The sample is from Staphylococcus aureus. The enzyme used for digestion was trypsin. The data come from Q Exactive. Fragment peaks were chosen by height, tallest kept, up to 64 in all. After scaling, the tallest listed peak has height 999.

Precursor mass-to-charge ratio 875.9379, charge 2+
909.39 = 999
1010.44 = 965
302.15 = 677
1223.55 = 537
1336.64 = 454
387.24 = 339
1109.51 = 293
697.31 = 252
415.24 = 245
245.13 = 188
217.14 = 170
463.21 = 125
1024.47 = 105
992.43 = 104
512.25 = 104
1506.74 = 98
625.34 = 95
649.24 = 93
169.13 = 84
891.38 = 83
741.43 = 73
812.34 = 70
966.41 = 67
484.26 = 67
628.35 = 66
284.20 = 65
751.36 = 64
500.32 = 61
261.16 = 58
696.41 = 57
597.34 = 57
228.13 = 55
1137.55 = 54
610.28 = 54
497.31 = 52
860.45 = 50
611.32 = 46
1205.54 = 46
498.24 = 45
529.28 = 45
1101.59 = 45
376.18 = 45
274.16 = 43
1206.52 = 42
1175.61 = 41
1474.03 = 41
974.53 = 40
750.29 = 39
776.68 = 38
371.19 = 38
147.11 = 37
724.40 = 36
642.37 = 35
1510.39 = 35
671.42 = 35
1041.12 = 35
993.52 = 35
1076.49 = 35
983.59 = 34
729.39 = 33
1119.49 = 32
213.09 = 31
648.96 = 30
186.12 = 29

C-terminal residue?
Lysine, i.e. K.

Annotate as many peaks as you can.
- 147.11: y1 +K
- 261.16: y3 +GG
- 376.18: y4 +D
- 463.21: y5 +S
- 610.28: y6 +F
- 697.31: y7 +S
- 812.34: y8 +D
- 909.39: y9 +P
- 1010.44: y10 +T
- 1109.51: y11 +V
- 1223.55: y12 +N
- 1336.64: y13 +L
- 1506.74: y15 +GI
- 245.13: b2 +IM
- 302.15: b3 +G
- 415.24: b4 +I
- 642.37: b6 +LN
- 741.43: b7 +V
- 186.12: y2-18
- 891.38: y9-18
- 992.43: y10-18
- 1205.54: y12-18
- 1206.52: y12-17
- 625.34: b6-17
- 724.40: b7-17
- 217.14: a2
- 274.16: a3
- 387.24: a4
- 213.09: int. PD
- 228.13: int. LN
- 284.20: int. GIL
- 649.24: int. PDSFSD

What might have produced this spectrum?
IMGILNVTPDSFSDGGK (confidence 99%)

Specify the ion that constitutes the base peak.
m/z 909.39 is identified as y9, representing the last 9 residues (PDSFSDGGK), charge 1+.